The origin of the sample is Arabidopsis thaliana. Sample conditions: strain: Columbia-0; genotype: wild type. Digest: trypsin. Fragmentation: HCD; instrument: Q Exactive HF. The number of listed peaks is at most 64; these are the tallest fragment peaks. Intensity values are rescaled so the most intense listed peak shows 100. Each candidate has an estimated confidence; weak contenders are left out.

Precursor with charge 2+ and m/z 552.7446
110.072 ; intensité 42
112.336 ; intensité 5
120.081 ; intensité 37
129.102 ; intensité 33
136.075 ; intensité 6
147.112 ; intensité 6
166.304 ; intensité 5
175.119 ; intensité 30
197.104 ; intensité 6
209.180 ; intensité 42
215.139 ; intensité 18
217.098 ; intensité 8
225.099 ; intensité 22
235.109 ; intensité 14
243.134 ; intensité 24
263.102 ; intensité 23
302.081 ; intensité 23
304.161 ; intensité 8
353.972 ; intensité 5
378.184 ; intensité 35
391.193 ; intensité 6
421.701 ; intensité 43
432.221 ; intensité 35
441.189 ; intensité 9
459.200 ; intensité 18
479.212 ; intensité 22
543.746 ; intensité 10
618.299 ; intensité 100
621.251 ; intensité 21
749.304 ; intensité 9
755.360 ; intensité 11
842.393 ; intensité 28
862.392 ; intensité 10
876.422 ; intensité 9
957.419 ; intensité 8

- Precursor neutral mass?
  The calculation (m/z − 1.00728) × 2 returns 1103.475 Da.

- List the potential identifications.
  FDSHWQER
P(correct): 0.99
Could also be: -

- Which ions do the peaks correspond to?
    618.30 y4
  421.70 y6^2
  110.07 H immonium
  120.08 F immonium
  432.22 y3
  378.18 y5^2
  175.12 y1
  842.39 y6
  263.10 b2
  479.21 y7^2
  225.10 internal SH
  235.11 a2
  755.36 y5
  543.75 parent-18^2
  304.16 y2
  957.42 y7
  197.10 internal SH-28

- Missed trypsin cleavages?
  No site was missed.

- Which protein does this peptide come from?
  Serrate RNA effector molecule (SE, Q9ZVD0), residues 451 to 458; it is shared, with other genes numbering 1.

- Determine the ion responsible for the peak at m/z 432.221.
  The signal at m/z 432.221 is annotated y3: the last 3 residues (QER), charge 1+.